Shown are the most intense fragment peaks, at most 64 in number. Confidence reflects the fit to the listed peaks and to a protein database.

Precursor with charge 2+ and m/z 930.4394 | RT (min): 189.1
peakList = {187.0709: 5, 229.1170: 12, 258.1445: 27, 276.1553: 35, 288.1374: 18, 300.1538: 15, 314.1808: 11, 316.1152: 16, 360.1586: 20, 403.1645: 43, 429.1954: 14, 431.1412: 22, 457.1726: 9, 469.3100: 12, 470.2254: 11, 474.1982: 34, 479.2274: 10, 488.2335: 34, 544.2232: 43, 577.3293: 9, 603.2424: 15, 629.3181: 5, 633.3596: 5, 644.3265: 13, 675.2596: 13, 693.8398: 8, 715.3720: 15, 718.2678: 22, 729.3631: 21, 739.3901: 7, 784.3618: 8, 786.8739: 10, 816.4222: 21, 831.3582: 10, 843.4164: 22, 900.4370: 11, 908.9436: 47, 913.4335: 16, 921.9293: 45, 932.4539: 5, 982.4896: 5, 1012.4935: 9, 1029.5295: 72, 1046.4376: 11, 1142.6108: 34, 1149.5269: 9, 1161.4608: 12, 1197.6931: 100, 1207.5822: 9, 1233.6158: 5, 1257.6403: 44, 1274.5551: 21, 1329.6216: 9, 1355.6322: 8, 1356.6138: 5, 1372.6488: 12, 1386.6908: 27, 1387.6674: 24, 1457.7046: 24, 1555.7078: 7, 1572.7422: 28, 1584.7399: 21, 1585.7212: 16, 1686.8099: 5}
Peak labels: 187.0709 (int DA), 229.1170 (int LD), 258.1445 (y2-H2O), 276.1553 (y2), 288.1374 (b2), 300.1538 (int LDA), 316.1152 (int DAE), 403.1645 (b3), 429.1954 (int LDAE), 431.1412 (int DAED), 470.2254 (y4-H2O), 474.1982 (b4), 488.2335 (y4), 603.2424 (b5), 629.3181 (y11++), 644.3265 (y5), 693.8398 (y12++), 715.3720 (y6), 718.2678 (b6), 729.3631 (y13++), 784.3618 (b14-NH3++), 786.8739 (y14++), 816.4222 (y7), 831.3582 (b7), 843.4164 (y15++), 913.4335 (y8-NH3), 921.9293 (parent-NH3++), 1012.4935 (y9-NH3), 1029.5295 (y9), 1142.6108 (y10), 1257.6403 (y11), 1355.6322 (b12-NH3), 1372.6488 (b12), 1386.6908 (y12), 1457.7046 (y13), 1555.7078 (y14-NH3), 1572.7422 (y14), 1584.7399 (b14)
Call: (carb)-MLDAEDIVNTARPDEK (confidence 0.99)
Chemical formula: C76H126N22O30S
Mass error: -4.8 ppm
Precursor neutral mass: 1858.864 Da

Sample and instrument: The sample analysed here came from Homo sapiens. enzyme=trypsin. MS/MS fragmentation: HCD.